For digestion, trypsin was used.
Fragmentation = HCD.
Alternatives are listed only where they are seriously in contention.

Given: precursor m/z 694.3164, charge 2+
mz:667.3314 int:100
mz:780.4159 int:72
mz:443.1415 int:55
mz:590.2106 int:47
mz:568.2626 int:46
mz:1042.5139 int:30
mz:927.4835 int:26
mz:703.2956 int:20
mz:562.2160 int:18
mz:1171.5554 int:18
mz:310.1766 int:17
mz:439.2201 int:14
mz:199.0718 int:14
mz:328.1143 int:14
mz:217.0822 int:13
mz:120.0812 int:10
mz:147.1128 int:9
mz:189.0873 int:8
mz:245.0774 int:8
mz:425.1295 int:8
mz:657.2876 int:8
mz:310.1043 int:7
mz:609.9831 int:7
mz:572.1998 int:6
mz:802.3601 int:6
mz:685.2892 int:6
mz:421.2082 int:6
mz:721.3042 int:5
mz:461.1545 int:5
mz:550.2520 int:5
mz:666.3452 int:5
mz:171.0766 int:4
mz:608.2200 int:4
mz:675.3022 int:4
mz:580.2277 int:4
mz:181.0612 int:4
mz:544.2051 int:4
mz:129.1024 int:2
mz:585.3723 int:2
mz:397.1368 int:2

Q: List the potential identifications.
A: ESEDFIVEQ(+0.98)YK 0.99

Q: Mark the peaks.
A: F immonium (120.08), y(1)-H2O (129.10), y(1) (147.11), a(2) (189.09), b(2)-H2O (199.07), b(2) (217.08), int. ED (245.08), y(2) (310.18), b(3)-H2O (328.11), y(3)-H2O (421.21), y(3) (439.22), b(4)-H2O (443.14), b(4) (461.15), y(4)-H2O (550.25), y(4) (568.26), a(5) (580.23), b(5)-H2O (590.21), b(5) (608.22), y(5) (667.33), b(6)-H2O (703.30), b(6) (721.30), y(6) (780.42), b(7)-H2O (802.36), y(7) (927.48), y(8) (1042.51), y(9) (1171.56)

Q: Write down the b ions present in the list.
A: b2, b4, b5 and b6.

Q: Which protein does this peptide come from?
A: DNA replication licensing factor MCM6 (MCM6, Q14566), residues 589 to 599.

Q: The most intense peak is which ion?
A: It is y(5) at m/z 667.3314: the last 5 residues (VEQYK), charge 1+.